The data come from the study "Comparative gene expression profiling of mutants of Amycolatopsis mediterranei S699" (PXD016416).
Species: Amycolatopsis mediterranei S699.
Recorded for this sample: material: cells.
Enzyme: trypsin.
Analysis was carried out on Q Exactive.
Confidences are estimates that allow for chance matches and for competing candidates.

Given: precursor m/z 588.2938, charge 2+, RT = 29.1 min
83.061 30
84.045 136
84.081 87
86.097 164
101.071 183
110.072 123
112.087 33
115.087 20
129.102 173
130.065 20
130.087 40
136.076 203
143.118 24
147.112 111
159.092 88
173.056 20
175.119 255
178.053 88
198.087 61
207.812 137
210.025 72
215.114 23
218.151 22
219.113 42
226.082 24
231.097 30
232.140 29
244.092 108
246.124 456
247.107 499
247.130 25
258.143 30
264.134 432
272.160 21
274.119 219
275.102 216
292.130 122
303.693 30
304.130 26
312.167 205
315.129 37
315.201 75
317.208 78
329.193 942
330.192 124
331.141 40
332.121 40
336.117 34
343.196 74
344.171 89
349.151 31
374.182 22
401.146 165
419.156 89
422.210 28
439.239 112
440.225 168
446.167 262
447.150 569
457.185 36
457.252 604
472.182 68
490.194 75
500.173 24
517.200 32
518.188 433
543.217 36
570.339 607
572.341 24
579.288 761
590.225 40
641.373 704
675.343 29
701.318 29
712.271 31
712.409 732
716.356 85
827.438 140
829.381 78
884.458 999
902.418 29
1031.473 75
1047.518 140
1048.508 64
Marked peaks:
y9: 884.458
y3: 329.193
parent-H2O 2+: 579.288
y7: 712.409
y6: 641.373
y5: 570.339
y4: 457.252
b4-NH3: 447.150
b5-NH3: 518.188
a2: 264.134
b4-H2O: 446.167
y1: 175.119
b2-H2O: 274.119
b2-NH3: 275.102
y3-NH3: 312.167
immonium Y: 136.076
a1: 101.071
y4-NH3: 440.225
immonium L/I: 86.097
y10: 1047.518
y8: 827.438
immonium Q-NH3: 84.045
b2: 292.130
y4-H2O: 439.239
internal GDA: 244.092
b8-H2O: 829.381
b3-NH3: 332.121
b3-H2O: 331.141
internal GDAA: 315.129
internal YGD: 336.117
immonium R-NH3: 112.087
b5-H2O: 517.200
b3: 349.151
y2: 232.140
y2-NH3: 215.114
internal GD: 173.056
Call: QYGDAAIQPGR (very strong, 99%)
Modified residues: none
Elemental formula: C50H78N16O17
Calculated mass: 1174.5731 Da
Precursor mass error: -0.0 ppm
Bonds covered: 10 of 10
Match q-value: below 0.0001
Source protein: Phenylalanine--tRNA ligase beta subunit (pheT, A0A9R0UB49)
Position in protein: 416-426
Taxon: Amycolatopsis mediterranei
Precursor neutral mass: 1174.573 Da
Order not shown by the fragments: none